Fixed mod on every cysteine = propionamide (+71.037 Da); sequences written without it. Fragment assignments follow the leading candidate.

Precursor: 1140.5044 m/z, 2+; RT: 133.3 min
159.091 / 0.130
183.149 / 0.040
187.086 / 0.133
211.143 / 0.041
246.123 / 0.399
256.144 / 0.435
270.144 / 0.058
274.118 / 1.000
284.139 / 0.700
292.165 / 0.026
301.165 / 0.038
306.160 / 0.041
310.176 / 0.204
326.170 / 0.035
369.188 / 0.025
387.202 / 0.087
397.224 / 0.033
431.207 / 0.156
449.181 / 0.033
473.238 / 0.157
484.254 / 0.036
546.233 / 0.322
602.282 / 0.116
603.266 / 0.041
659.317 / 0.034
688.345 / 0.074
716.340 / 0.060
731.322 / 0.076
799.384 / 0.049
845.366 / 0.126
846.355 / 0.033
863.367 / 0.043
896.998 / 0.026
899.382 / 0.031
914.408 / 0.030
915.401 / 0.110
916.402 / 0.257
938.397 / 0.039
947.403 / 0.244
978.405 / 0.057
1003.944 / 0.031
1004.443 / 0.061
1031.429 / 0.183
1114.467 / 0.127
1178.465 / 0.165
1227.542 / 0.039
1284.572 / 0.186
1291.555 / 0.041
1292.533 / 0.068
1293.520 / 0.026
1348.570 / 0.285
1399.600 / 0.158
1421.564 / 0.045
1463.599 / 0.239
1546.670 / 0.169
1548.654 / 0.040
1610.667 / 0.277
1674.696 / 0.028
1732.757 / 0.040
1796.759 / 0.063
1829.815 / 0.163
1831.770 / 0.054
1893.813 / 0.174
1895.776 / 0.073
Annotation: 159.091 immonium W; 183.149 LP-CO internal; 211.143 LP internal; 246.123 a(2); 256.144 PW-CO internal; 274.118 b(2); 284.139 PW internal; 369.188 b(3)-H2O; 387.202 b(3); 397.224 WLP internal; 431.207 PWF internal; 449.181 WFD internal; 484.254 b(4); 546.233 PWFD internal; 716.340 PWFDGL internal; 799.384 b(6)-H2O; 938.397 y(15)-H2O(2+); 947.403 y(15)(2+); 1003.944 y(16)(2+); 1004.443 y(16)(2+) 13C; 1178.465 y(9); 1291.555 y(10); 1348.570 y(11); 1463.599 y(12); 1548.654 b(13)-NH3; 1610.667 y(13); 1796.759 y(14); 1893.813 y(15)
Putative peptide: SWLPWFDGLM[Dioxidation]DANEEYFK
Est. probability: 35%

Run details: Sample conditions: method: Q Exactive HF. The proteins underwent trypsin digestion. Precursor fragmentation: HCD.